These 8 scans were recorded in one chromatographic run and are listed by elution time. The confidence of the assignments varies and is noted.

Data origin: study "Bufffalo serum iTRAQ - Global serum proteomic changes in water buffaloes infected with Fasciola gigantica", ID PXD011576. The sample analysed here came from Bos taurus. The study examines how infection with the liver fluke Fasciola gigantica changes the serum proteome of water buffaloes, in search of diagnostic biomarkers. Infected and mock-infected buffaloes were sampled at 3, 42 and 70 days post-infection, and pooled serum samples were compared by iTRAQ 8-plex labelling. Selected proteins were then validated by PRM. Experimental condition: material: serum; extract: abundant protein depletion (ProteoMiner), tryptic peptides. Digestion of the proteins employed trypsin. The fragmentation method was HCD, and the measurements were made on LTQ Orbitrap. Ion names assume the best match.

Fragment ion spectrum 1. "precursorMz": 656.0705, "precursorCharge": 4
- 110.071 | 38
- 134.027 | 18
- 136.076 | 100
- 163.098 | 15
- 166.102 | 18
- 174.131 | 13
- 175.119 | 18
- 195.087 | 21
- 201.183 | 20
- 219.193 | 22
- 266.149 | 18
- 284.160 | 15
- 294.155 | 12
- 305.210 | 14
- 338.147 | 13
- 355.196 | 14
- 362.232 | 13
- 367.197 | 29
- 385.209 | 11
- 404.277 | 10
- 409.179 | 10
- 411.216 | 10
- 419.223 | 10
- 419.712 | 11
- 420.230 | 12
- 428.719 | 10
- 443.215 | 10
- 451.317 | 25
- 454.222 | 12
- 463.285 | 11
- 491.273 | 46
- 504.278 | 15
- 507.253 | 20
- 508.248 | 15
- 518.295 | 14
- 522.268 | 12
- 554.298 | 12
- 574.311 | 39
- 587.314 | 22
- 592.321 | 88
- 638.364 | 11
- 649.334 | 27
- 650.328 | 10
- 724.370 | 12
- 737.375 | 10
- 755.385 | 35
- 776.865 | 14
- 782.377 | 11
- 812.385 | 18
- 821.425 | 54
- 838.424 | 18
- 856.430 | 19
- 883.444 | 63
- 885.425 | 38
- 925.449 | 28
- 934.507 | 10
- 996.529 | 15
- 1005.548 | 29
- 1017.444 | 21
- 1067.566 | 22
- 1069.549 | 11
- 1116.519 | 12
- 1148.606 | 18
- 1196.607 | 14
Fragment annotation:
mz,ion
110.071,Imm-H
136.076,Imm-Y
175.119,y1
195.087,internal GH
294.155,internal VGH
305.210,whole tag
338.147,internal GHE[+14.0157]
362.232,b1
411.216,y7-CH4SO^2
443.215,y7^2
463.285,a2
491.273,b2
504.278,y4
574.311,b3-H2O
587.314,y5-CH4SO
592.321,b3
724.370,y6-CH4SO
737.375,b4-H2O
755.385,b4
776.865,b11^2
812.385,b12^2
821.425,y7-CH4SO
838.424,b5-H2O
856.430,b5
885.425,y7
934.507,y8-CH4SO
1005.548,y9-CH4SO
1017.444,b6
1069.549,y9
1116.519,b7
1148.606,y10-CH4SO
Plausible peptides:
* [+304.2054]-GETYTC[+58.0055]VVGHE[+14.0157]ALPHM[+15.9949]VTER | 30%
Measured neutral mass: 2620.253 Da

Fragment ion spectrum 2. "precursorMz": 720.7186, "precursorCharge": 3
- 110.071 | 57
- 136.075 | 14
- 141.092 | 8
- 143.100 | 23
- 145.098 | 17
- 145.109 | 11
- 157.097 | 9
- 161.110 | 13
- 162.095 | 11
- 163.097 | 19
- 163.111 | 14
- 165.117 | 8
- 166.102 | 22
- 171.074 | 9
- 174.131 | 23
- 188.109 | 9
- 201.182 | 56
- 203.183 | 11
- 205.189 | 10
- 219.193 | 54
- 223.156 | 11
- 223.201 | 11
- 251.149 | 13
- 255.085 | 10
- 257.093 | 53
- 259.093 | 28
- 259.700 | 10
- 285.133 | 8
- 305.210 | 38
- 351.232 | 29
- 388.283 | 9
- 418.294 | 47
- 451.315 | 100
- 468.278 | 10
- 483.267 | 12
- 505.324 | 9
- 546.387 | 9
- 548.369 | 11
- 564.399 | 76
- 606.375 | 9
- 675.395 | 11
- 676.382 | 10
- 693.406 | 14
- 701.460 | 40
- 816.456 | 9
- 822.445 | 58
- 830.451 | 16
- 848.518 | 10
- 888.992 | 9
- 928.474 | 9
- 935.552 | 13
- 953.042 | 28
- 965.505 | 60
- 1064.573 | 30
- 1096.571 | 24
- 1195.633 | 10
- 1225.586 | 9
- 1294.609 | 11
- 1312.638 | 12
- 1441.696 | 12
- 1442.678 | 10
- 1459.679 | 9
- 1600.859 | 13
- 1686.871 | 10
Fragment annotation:
mz,ion
110.071,Imm-H
223.156,internal HL-CO
251.149,internal HL
285.133,internal FH
305.210,whole tag
351.232,y3^2
418.294,b1
451.315,y1
468.278,y5^2
505.324,b2
546.387,y2-H2O
564.399,y2
606.375,b3
675.395,b4-H2O
693.406,b4
701.460,y3
822.445,b5
848.518,y4
935.552,y5
965.505,b6
1064.573,b7
1096.571,y6
1195.633,y7
1225.586,b8
1294.609,b9-H2O
1312.638,b9
1441.696,b10-H2O
1459.679,b10
Plausible peptides:
* [+304.2054]-ISTSEE[+14.0157]VC[+58.0055]SFHLK[+304.2054] | 40%
Measured neutral mass: 2159.134 Da

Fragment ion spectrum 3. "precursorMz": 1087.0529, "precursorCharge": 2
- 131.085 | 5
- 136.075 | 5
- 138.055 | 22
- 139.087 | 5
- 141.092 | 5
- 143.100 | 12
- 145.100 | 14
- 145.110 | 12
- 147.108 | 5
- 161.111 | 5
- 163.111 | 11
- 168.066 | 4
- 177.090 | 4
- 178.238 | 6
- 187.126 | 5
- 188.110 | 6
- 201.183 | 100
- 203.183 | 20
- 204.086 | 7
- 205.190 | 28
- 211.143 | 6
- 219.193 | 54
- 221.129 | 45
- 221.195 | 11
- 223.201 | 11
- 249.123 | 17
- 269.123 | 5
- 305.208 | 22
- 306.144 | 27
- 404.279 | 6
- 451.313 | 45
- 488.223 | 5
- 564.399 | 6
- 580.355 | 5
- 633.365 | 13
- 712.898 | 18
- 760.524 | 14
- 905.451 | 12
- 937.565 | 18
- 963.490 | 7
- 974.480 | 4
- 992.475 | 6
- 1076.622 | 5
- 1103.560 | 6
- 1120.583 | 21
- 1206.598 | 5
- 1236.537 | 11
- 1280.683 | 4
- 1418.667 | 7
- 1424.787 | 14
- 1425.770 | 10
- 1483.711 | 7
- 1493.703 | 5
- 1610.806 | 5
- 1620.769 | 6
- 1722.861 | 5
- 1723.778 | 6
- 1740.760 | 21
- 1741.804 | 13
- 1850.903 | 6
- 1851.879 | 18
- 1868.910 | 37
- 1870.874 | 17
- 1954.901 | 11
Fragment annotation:
mz,ion
221.129,a2
249.123,b2
306.144,b3
451.313,y1
580.355,y2
712.898,y9^2
937.565,y5
1236.537,b12
1424.787,y9
1722.861,y12-NH3
1850.903,y14-NH3
Plausible peptides:
* TFGAGEADC[+58.0055]GLRPLFEK[+304.2054] | 65%
Measured neutral mass: 2172.091 Da

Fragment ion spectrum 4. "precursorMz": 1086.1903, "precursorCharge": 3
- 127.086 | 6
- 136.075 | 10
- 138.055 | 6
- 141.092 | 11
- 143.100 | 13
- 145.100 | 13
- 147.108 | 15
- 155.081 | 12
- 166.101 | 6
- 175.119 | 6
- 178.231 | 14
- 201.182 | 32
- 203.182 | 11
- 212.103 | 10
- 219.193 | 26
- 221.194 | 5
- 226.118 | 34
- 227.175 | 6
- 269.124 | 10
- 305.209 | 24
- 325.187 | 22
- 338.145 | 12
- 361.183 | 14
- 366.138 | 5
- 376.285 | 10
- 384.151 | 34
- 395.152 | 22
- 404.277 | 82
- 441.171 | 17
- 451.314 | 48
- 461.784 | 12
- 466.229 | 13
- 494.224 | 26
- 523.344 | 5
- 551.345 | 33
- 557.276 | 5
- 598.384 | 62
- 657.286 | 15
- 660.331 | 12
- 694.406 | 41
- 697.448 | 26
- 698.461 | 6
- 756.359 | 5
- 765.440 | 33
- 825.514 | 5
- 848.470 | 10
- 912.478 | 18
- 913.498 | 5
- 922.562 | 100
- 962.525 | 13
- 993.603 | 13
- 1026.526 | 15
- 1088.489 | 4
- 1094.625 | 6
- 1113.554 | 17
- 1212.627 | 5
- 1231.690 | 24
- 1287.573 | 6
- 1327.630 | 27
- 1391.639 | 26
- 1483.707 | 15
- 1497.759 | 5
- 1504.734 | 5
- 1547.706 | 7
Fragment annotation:
mz,ion
127.086,internal GP-CO
136.075,Imm-Y
155.081,internal GP
212.103,internal GPG
226.118,internal PQ
269.124,internal GPGG
305.209,whole tag
325.187,internal PQV
376.285,a1
384.151,internal PGGGD
404.277,b1
451.314,y1
461.784,y5^2
523.344,a2
551.345,b2
598.384,y2
694.406,b3
697.448,y3
765.440,b4
825.514,y4
912.478,b5
922.562,y5
962.525,b6-CH4SO
993.603,y6
1026.526,b6
1113.554,b7
1391.639,b9
1504.734,b10
Plausible peptides:
* [+304.2054]-VFE[+14.0157]AM[+15.9949]NSYDLGC[+58.0055]GPGGGDTAPQVFK[+304.2054] | 40%
Measured neutral mass: 3255.549 Da

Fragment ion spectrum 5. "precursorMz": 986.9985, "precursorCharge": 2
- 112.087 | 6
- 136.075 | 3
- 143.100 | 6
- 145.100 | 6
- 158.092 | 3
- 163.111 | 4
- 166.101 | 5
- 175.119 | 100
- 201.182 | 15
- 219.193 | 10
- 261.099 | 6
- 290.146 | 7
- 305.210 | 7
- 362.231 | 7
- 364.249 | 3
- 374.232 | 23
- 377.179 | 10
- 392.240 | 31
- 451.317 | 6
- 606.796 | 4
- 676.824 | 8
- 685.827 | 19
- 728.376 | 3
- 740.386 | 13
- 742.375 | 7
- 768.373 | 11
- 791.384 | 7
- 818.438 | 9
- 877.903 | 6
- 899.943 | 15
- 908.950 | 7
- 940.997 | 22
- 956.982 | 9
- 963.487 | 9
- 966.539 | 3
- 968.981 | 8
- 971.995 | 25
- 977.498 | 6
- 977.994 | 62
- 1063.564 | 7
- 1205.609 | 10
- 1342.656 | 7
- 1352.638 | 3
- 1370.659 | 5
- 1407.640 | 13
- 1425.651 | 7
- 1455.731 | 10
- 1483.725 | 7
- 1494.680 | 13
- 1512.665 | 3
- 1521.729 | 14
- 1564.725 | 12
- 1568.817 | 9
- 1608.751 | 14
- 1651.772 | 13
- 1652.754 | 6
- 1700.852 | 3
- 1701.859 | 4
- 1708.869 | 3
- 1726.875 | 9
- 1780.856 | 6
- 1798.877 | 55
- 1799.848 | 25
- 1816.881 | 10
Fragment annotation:
mz,ion
112.087,Imm-R-NH3
158.092,y1-NH3
175.119,y1
290.146,y2
305.210,whole tag
364.249,a1
377.179,y3
392.240,b1
740.386,a4
768.373,b4
791.384,y14^2
818.438,y8
977.994,prec-H2O^2
1205.609,y11
1342.656,a10
1352.638,b10-H2O
1370.659,b10
1483.725,b11
1564.725,y14-NH3
1780.856,b14-H2O
1798.877,b14
Plausible peptides:
* (+304.21)-SPQELLC(+58.01)GASLISDR + a sodium ion in place of a proton (+21.982 Da) (site open) | 40%
Measured neutral mass: 1971.982 Da

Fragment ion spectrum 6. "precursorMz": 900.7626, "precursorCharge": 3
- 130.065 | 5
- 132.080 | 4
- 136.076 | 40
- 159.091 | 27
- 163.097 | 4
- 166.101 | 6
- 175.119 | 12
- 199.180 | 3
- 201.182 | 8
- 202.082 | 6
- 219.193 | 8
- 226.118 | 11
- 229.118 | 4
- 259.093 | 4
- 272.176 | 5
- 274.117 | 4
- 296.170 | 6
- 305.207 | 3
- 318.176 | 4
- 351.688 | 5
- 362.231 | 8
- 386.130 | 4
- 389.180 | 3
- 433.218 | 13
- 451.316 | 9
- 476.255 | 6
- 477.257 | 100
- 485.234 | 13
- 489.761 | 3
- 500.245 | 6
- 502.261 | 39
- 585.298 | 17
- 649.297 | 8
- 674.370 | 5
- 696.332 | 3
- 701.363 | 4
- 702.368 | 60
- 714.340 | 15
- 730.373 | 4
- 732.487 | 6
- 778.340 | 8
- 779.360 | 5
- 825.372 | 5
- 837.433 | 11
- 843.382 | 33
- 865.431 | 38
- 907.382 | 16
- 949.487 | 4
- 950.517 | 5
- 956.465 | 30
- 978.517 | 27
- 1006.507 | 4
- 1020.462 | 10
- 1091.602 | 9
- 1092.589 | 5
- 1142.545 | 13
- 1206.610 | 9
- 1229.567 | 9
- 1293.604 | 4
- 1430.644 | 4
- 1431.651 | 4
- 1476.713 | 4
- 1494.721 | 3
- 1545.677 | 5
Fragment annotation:
mz,ion
136.076,Imm-Y
159.091,Imm-W
175.119,y1
202.082,internal SN
226.118,internal PQ
229.118,internal LD
259.093,internal EE
274.117,internal SW
318.176,y2
362.231,b1
389.180,internal PQY
477.257,b2
485.234,y4-NH3
502.261,y4
585.298,y5-CH4SO
649.297,y5
702.368,b4
714.340,y6-CH4SO
730.373,internal PQYLLD
778.340,y6
837.433,a5
843.382,y7-CH4SO
865.431,b5
907.382,y7
950.517,a6
956.465,y8-CH4SO
978.517,b6
1020.462,y8
1091.602,b7
1142.545,y9-CH4SO
1206.610,b8
1430.644,y12-CH4SO
1431.651,y12-CH4SO iso1
1476.713,b11-H2O
1494.721,b11
1545.677,y13-CH4SO
Plausible peptides:
* (+304.21)-GDPQYLLDSNSWIEEM(+15.99)PSE(+14.02)R | 90%
Formula: C110[13C]7H178N29[15N]O41S
Measured neutral mass: 2699.266 Da
Residues whose order the peaks leave open: P3-Q4, S9-S11, P17-S18

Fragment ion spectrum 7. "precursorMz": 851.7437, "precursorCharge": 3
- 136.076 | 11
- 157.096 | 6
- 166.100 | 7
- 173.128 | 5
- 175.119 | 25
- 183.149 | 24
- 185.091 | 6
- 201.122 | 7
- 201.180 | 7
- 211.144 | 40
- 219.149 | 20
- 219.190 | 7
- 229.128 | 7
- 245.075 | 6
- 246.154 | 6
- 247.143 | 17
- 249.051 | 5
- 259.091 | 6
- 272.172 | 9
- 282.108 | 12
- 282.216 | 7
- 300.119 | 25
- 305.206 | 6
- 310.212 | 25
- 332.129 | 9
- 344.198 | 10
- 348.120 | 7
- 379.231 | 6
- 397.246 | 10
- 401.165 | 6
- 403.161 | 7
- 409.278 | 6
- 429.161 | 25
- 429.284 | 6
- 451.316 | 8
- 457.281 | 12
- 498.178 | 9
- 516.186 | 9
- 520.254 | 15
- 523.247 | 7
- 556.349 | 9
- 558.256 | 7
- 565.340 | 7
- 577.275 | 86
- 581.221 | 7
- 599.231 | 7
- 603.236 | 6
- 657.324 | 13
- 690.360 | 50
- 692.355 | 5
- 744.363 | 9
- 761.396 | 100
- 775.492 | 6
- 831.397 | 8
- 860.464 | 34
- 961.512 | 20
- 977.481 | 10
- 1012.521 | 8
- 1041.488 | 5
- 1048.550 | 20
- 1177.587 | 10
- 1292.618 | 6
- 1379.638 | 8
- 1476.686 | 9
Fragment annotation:
mz,ion
157.096,internal SP-CO
173.128,internal TV-CO
175.119,y1
183.149,internal PL-CO
185.091,internal SP
201.122,internal TV
211.144,internal PL
219.149,a2
229.128,y2-NH3
245.075,internal DE
246.154,y2
247.143,b2
249.051,internal SC[+58.0055]
282.108,internal PSD-H2O
300.119,internal PSD
310.212,internal PLV
332.129,internal LGC[+58.0055]
344.198,b3
348.120,internal VSC[+58.0055]
397.246,internal PLVS
403.161,internal ALGC[+58.0055]
429.161,internal PSDE
429.284,a4
457.281,b4
520.254,y4
556.349,b5
558.256,internal PLVSC[+58.0055]
577.275,y5
657.324,internal PLVSC[+58.0055]V
690.360,y6
744.363,y7-NH3
761.396,y7
860.464,y8
961.512,y9
1048.550,y10
1177.587,y11
1292.618,y12
1379.638,y13
1476.686,y14
Plausible peptides:
* VFPLVSC[+58.0055]VSSPSDESTVALGC[+58.0055]LAR | 90%
Measured neutral mass: 2552.209 Da

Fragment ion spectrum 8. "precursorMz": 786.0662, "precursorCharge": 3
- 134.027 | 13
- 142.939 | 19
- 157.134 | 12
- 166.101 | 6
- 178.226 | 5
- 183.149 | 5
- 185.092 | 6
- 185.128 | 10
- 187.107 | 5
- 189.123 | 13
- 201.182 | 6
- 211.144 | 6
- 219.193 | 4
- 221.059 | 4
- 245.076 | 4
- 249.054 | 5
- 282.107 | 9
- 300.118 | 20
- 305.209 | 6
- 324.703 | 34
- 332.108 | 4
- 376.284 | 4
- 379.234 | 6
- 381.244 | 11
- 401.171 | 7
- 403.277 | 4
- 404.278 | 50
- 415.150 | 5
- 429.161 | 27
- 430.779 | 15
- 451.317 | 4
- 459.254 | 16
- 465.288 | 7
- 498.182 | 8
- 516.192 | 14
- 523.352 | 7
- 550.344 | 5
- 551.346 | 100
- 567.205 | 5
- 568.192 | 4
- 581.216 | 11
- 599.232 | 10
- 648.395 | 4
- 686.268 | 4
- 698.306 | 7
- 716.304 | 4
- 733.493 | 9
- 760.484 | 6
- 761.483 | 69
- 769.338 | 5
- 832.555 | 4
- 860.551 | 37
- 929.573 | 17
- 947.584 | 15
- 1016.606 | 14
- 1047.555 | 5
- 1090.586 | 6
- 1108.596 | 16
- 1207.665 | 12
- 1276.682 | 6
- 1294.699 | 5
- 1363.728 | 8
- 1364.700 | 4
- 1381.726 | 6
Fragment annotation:
mz,ion
157.134,internal AL-CO
183.149,internal PL-CO
185.092,internal SP
185.128,internal AL
187.107,internal VS
189.123,y2
211.144,internal PL
221.059,internal SC[+58.0055]-CO
245.076,internal DE
249.054,internal SC[+58.0055]
282.107,internal PSD-H2O
300.118,internal PSD
305.209,whole tag
332.108,internal SDE
376.284,a1
404.278,b1
429.161,internal PSDE
516.192,internal PSDES
523.352,a2
551.346,b2
648.395,b3
733.493,a4
761.483,b4
832.555,a5
860.551,b5
929.573,b6-H2O
947.584,b6
1090.586,b7-H2O
1108.596,b7
1207.665,b8
1276.682,b9-H2O
1294.699,b9
1363.728,b10-H2O
1381.726,b10
Plausible peptides:
* [+304.2054]-VFPLVSC[+58.0055]VSSPSDESTVALG | 90%
Measured neutral mass: 2355.177 Da